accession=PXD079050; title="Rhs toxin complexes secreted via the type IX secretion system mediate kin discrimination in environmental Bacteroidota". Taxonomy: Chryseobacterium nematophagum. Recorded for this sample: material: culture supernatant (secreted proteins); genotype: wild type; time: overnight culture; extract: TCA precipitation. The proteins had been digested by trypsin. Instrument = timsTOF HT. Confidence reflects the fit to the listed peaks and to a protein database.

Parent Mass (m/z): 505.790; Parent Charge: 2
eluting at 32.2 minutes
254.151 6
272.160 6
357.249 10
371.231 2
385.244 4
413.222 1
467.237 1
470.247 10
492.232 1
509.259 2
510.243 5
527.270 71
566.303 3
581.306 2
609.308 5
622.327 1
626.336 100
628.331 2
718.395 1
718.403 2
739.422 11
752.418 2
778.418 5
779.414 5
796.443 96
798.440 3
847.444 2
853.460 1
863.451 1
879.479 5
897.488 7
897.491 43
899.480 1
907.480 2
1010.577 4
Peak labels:
413.222  y3 +THR
470.247  y4 +G
527.270  y5 +G
626.336  y6 +V
739.422  y7 +I
796.443  y8 +G
897.491  y9 +T
272.160  b3 +ITG
385.244  b4 +I
509.259  y5-H2O
510.243  y5-NH3
609.308  y6-NH3
779.414  y8-NH3
879.479  y9-H2O
254.151  b3-H2O
357.249  a4
1010.577  precursor
371.231  internal TGIV
Interpretation: ITGIVGGTHR
Confidence in the match: 99%
Modified residues: none
Elemental formula: C43H75N15O13
Matched intensity: 91%
Bond coverage: 7 of 9
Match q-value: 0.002
Order not shown by the fragments: T8-R10